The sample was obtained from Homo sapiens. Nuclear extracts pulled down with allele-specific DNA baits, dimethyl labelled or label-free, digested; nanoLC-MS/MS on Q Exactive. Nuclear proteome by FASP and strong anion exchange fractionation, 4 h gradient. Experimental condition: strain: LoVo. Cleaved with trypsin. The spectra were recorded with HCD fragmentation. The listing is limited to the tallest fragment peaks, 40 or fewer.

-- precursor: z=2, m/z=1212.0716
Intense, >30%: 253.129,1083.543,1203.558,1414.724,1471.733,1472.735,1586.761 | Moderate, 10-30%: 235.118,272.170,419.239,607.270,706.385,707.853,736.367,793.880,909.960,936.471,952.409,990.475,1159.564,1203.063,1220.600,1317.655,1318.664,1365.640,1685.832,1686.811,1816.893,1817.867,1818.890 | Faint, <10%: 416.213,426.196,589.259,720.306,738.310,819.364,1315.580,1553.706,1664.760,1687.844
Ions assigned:
| m/z | ion |
|---|---|
| 272.170 | y_2 |
| 419.239 | y_3 |
| 706.385 | y_6 |
| 936.471 | y_8 |
| 1083.543 | y_9 |
| 1220.600 | y_10 |
| 1317.655 | y_11 |
| 1414.724 | y_12 |
| 707.853 | y_12^2 |
| 1471.733 | y_13 |
| 736.367 | y_13^2 |
| 1586.761 | y_14 |
| 793.880 | y_14^2 |
| 1685.832 | y_15 |
| 990.475 | y_17^2 |
| 607.270 | b_6 |
| 738.310 | b_7 |
| 952.409 | b_9 |
| 426.196 | b_5-18 |
| 589.259 | b_6-18 |
| 720.306 | b_7-18 |
| 819.364 | b_8-18 |
| 1203.063 | p-18^2 |
| 235.118 | int(PH) |
| 1203.558 | p-18^2 13C |
| 1318.664 | y_11 13C |
| 1472.735 | y_13 13C |
Hits:
#1 GSEGLYMVN(deam)GPPHFTESTVFPR: 99%
Formula: C109H159N27O34S
Calculated monoisotopic mass: 2422.1263 Da
Precursor error: +0.9 ppm
Protein: Eukaryotic translation initiation factor 2A (EIF2A, Q9BY44)
Location: 12-33
Observed mass: 2422.129 Da